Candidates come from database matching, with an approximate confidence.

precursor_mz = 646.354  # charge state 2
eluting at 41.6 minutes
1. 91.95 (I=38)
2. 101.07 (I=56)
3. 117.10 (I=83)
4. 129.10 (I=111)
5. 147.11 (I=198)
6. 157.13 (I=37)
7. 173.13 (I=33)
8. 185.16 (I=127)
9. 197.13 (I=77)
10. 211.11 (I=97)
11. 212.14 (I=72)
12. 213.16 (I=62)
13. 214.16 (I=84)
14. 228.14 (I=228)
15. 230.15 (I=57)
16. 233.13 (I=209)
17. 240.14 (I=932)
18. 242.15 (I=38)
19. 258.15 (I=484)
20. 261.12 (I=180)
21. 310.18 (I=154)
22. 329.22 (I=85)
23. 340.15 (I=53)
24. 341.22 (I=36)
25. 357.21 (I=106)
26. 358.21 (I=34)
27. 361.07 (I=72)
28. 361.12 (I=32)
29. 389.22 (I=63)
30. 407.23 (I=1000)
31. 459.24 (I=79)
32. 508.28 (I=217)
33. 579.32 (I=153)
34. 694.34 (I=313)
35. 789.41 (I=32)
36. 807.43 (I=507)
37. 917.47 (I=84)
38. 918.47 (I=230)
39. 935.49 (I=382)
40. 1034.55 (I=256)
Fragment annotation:
m/z 147.11: y1
m/z 310.18: y2
m/z 407.23: y3
m/z 508.28: y4
m/z 579.32: y5
m/z 694.34: y6
m/z 807.43: y7
m/z 935.49: y8
m/z 1034.55: y9
m/z 258.15: b3
m/z 357.21: b4
m/z 129.10: y1-18
m/z 389.22: y3-18
m/z 789.41: y7-18
m/z 917.47: y8-18
m/z 918.47: y8-17
m/z 459.24: y8-18^2+
m/z 240.14: b3-18
m/z 230.15: a3
m/z 329.22: a4
m/z 185.16: int(IV-28)
m/z 213.16: int(IV)
m/z 214.16: int(QI-28)
m/z 228.14: int(VQ)
m/z 233.13: int(PY-28)
m/z 242.15: int(QI)
m/z 261.12: int(PY)
m/z 341.22: int(IVQ)
m/z 101.07: imm(Q)
Putative peptide: GSIVQIDATPYK
Confidence in the match: near certain
Modified residues: none | Molecular formula: C58H94N14O19 | Matched intensity: 91% | From protein: Small ribosomal subunit protein eS8 (rps8, Q54E24)

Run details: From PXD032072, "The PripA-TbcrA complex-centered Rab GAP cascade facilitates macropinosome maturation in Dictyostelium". Sample from Dictyostelium discoideum. Enzyme: trypsin. Peptides were fragmented with HCD and the spectra were recorded on Q Exactive.